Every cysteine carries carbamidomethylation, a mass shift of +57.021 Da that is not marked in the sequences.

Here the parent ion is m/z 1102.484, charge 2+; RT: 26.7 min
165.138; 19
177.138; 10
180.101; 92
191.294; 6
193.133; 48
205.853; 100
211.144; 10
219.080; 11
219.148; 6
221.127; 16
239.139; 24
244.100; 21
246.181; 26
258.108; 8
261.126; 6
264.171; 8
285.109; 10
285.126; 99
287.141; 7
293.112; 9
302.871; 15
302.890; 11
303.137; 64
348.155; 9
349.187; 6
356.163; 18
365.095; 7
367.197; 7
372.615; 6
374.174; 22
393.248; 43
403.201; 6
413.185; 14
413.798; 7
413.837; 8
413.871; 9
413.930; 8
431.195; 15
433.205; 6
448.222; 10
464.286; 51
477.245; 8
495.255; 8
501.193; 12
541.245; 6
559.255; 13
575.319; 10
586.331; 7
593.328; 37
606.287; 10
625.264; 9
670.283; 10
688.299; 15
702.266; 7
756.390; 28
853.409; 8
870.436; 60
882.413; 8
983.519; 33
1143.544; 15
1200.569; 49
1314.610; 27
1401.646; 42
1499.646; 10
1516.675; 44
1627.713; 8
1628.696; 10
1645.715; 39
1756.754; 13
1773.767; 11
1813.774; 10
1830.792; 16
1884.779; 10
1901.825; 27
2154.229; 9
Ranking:
- [+42.0106]-LM[+15.9949]AGQEDSNGCINYEAFVK: 40%
What each peak is: 219.080 int. M[+15.9949]A, 239.139 b2-CH4SO, 246.181 y2, 258.108 int. QE, 285.126 b2-H2O, 293.112 int. YE, 303.137 b2, 348.155 int. EAF, 356.163 b3-H2O, 367.197 b4-CH4SO, 374.174 b3, 393.248 y3, 403.201 a4, 413.185 b4-H2O, 431.195 b4, 464.286 y4, 495.255 b5-CH4SO, 541.245 b5-H2O, 559.255 b5, 575.319 y5-H2O, 593.328 y5, 670.283 b6-H2O, 688.299 b6, 756.390 y6, 853.409 y7-NH3, 870.436 y7, 983.519 y8, 1143.544 y9, 1200.569 y10, 1314.610 y11, 1401.646 y12, 1499.646 y13-NH3, 1516.675 y13, 1627.713 y14-H2O, 1628.696 y14-NH3, 1645.715 y14, 1756.754 y15-NH3, 1773.767 y15, 1813.774 y16-NH3, 1830.792 y16, 1901.825 y17

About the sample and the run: Species sampled: Mus musculus. Recorded for this sample: genotype: wild type; treatment: anti-MCCA antibody pull-down. Proteolysis: trypsin. The peptide ions were fragmented by HCD; the mass spectrometer was Q Exactive.